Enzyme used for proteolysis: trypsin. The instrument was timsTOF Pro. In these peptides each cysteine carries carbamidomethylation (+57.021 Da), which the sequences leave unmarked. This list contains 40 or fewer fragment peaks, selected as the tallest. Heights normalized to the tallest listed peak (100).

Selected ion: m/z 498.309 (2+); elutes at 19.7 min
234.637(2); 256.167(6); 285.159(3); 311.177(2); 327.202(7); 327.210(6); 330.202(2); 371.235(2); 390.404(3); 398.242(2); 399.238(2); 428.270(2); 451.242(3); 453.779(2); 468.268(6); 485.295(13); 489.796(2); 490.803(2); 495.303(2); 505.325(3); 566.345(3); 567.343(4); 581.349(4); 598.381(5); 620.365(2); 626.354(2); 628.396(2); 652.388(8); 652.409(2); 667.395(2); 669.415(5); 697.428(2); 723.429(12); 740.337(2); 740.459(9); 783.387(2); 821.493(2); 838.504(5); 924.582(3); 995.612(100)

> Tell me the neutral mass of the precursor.
994.603 Da, calculated as (m/z − 1.00728) × 2.

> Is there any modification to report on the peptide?
No.

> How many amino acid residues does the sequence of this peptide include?
Number of residues: 10.

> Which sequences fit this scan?
#1 AAIAALPGRR | firm, 99%

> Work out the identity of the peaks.
precursor = 995.612; y4 = 485.295; y7-NH3 = 723.429; y7 = 740.459; y6-NH3 = 652.388; b4 = 327.202; y4-NH3 = 468.268; b3 = 256.167; y6 = 669.415; y5 = 598.381; y5-NH3 = 581.349; y9 = 924.582; b5 = 398.242; precursor-NH3++ = 489.796; b9 = 821.493

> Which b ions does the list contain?
b3, b4, b5 and b9.

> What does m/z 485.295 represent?
The signal at m/z 485.295 is annotated y4: the last 4 residues (PGRR), charge 1+.

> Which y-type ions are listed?
y4, y5, y6, y7 and y9.